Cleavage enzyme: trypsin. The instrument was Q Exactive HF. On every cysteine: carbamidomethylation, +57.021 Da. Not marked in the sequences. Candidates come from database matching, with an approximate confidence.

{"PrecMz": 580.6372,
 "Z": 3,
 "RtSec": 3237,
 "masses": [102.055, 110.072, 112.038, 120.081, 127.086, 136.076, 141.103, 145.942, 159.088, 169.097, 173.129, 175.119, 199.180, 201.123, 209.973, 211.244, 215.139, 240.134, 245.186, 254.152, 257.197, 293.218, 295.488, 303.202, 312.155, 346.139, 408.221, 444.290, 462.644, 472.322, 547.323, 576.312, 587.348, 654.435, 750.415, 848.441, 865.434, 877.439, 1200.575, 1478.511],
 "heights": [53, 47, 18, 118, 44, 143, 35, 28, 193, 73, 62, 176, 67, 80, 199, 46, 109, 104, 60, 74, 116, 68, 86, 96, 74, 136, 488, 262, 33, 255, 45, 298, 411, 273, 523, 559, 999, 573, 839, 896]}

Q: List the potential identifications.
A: PAPAAPAAEVDYDALIR
Est. probability: 99%
Could also be: -

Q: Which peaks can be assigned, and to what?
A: imm. E 102.055, imm. Y 136.076, a2 141.103, b2 169.097, y1 175.119, APA internal 240.134, b5 408.221, y4 472.322, b7 576.312, y5 587.348, y6 750.415, y7 865.434

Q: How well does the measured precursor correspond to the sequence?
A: Theoretical m/z = 580.6369, thus error = +0.4 ppm.

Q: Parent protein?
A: ATP-dependent Clp protease proteolytic subunit (CHLRE_07g331500v5, A8IH07), residues 373 to 389.

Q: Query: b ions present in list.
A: b2, b5 and b7.